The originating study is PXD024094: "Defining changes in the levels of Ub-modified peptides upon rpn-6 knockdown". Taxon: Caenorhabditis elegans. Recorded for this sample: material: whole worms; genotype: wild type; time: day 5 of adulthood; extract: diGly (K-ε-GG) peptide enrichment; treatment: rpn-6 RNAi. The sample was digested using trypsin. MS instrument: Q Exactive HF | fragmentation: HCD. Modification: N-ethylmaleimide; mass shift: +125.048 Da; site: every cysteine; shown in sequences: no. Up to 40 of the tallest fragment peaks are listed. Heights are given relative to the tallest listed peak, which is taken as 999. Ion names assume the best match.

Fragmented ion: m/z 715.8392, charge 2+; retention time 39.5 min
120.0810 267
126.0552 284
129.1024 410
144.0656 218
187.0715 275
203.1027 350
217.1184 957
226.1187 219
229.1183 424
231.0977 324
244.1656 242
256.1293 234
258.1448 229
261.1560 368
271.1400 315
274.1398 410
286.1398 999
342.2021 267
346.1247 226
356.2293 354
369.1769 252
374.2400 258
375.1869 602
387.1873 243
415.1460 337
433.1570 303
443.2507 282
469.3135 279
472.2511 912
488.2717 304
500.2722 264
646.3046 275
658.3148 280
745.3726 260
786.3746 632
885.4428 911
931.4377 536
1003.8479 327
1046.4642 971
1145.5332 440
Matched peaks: 203.1027 = a2, 231.0977 = b2, 346.1247 = b3, 415.1460 = b4-H2O, 433.1570 = b4, 472.2511 = y4, 658.3148 = y6, 786.3746 = y7, 885.4428 = y8
Proposed sequence: TEDSIVQADPEAR (prob. 99%)
Elemental formula: C58H95N17O25 | Explained intensity: 27% | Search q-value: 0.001 | Measured neutral mass: 1429.664 Da | Termini: one end was not made by the enzyme